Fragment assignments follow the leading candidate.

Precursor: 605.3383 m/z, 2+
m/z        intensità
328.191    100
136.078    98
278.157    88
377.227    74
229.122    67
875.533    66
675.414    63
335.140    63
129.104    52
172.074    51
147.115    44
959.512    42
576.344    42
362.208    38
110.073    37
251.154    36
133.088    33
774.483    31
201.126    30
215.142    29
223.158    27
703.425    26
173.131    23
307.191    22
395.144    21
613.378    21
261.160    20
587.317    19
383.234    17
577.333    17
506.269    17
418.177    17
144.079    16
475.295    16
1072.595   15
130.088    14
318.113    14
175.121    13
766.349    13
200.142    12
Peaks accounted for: imm. Y 136.078, y8 875.533, y6 675.414, b3 335.140, y1-H2O 129.104, b2 172.074, y1 147.115, y5 576.344, y3 362.208, y7 774.483, int. TV 201.126, int. TI 215.142, int. TV-CO 173.131, y2 261.160, b4-H2O 418.177, a2 144.079, y4 475.295, y1-NH3 130.088, b3-NH3 318.113
Possible peptides: {"NGYTVVTITNK": "very strong"}
Modifications: none | Monoisotopic mass: 1208.6401 Da | Error: +18.1 ppm

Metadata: Sample details: material: bacterial cells; medium: meat simulation medium; time: exponential growth phase. Protein digestion was performed with trypsin. Run on Q Exactive HF-X, fragmented with HCD.